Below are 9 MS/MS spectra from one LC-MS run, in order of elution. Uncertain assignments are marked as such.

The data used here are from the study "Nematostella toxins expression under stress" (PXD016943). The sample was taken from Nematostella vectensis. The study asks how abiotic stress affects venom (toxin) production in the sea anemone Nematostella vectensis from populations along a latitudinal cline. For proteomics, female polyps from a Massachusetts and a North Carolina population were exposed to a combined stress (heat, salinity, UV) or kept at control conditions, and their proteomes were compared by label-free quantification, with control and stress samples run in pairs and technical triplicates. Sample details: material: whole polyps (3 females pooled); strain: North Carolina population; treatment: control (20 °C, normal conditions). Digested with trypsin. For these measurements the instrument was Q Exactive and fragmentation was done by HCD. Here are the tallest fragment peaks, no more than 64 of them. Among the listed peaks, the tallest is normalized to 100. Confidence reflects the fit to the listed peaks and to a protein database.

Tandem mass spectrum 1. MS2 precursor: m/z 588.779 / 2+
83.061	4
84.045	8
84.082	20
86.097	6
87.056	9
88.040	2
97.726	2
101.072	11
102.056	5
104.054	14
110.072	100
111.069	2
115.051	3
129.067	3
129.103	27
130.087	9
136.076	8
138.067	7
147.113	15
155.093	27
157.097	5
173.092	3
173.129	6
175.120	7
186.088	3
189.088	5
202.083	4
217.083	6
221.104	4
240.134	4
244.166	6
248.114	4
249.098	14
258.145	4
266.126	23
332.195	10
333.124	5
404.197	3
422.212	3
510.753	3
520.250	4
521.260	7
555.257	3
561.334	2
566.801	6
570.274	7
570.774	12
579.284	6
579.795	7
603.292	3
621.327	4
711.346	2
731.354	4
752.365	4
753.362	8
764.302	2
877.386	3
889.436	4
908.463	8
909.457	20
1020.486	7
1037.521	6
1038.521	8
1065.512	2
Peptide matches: unknown

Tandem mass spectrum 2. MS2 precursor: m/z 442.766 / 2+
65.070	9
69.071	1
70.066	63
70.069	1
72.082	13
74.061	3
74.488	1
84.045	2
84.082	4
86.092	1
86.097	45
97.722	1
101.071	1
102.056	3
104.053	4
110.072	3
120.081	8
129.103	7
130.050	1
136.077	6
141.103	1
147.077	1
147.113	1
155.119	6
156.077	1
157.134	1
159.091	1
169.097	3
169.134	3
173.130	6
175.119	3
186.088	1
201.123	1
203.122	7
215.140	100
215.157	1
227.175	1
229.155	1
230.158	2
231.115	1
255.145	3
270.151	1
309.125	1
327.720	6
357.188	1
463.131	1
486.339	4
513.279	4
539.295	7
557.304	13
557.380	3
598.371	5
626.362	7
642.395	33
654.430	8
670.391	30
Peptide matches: no confident match

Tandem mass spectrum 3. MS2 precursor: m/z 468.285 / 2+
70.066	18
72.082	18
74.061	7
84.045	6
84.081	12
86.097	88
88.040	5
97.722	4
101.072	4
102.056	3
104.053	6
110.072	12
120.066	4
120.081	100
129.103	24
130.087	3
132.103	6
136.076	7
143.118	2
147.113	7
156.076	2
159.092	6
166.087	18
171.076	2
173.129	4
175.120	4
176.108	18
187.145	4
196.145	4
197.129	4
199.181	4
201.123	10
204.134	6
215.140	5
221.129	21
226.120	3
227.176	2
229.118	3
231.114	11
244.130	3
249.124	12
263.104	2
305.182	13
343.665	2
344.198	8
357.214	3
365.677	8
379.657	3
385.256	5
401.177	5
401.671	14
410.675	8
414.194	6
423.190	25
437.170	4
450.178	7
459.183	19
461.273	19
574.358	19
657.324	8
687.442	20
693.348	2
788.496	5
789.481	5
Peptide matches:
  FTLLKGEK (0.90)
Mods: none | Share of listed intensity explained: 56% | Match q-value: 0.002 | Organism: Nematostella vectensis
Ions assigned: 147.11 = y1 +K, 461.27 = y4 +KGE, 574.36 = y5 +L, 687.44 = y6 +L, 788.50 = y7 +T, 249.12 = b2 +FT, 129.10 = y1-H2O, 130.09 = y1-NH3, 231.11 = b2-H2O, 344.20 = b3-H2O, 221.13 = a2, 187.15 = internal TL-CO, 197.13 = internal TL-H2O, 199.18 = internal LL-CO, 215.14 = internal TL, 227.18 = internal LL, 74.06 = imm(T), 84.05 = imm(E-H2O), 84.08 = imm(K-NH3), 86.10 = imm(L/I), 102.06 = imm(E), 120.08 = imm(F)

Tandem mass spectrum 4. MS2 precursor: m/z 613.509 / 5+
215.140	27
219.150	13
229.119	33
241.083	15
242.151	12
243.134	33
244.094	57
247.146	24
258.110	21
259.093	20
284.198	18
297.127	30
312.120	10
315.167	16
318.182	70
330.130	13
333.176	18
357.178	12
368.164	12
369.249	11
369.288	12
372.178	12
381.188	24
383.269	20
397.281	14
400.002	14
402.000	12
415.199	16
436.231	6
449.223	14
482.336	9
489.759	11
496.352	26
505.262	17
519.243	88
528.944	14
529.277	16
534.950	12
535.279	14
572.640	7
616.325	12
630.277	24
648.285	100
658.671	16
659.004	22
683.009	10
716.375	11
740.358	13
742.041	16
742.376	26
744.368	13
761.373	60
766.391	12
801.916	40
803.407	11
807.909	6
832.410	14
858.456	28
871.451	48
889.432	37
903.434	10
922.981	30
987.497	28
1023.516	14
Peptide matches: not identified

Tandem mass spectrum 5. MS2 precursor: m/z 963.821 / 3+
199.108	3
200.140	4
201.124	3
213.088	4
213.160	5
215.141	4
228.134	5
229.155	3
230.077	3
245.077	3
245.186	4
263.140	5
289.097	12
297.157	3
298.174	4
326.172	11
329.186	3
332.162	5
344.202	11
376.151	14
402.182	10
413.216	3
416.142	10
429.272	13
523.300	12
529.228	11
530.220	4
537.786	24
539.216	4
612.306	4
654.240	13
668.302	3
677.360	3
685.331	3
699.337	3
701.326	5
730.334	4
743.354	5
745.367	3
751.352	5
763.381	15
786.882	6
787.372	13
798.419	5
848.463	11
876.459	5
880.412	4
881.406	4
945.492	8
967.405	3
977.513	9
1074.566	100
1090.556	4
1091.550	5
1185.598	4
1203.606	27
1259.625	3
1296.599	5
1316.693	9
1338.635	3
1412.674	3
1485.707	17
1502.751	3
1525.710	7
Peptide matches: unassigned

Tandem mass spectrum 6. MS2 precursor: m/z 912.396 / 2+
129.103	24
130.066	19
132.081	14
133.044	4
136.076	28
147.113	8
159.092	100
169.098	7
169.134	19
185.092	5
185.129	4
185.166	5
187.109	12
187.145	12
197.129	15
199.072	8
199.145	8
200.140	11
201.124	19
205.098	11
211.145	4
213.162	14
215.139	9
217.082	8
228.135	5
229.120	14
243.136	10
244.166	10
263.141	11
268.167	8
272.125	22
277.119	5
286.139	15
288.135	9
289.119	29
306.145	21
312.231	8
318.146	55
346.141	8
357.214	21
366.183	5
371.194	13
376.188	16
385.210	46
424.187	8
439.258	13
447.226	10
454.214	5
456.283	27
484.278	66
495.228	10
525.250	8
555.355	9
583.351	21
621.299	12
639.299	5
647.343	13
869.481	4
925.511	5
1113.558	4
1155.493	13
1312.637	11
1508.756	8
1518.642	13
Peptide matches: no peptide assigned

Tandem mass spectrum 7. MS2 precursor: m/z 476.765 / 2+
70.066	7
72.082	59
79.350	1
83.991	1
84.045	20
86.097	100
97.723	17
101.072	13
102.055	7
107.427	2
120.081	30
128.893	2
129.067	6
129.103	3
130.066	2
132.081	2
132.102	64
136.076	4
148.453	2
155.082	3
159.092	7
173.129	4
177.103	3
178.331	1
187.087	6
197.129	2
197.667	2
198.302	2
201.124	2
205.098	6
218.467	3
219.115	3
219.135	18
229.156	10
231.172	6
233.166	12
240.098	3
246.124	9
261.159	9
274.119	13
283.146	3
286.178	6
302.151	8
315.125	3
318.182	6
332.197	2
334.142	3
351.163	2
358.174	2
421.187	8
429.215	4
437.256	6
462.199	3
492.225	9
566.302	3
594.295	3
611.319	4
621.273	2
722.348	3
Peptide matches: not identified

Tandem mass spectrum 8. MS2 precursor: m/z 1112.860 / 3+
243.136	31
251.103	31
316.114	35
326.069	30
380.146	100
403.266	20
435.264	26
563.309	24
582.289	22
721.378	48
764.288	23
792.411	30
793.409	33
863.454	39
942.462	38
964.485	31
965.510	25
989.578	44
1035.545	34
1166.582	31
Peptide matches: no peptide assigned

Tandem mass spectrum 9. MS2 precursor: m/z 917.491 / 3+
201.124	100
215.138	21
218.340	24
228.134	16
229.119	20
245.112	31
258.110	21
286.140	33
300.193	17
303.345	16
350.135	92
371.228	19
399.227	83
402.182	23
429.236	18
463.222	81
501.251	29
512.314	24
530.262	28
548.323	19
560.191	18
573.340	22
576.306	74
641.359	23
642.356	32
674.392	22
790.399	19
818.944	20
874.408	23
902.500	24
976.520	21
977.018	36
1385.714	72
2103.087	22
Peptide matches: unassigned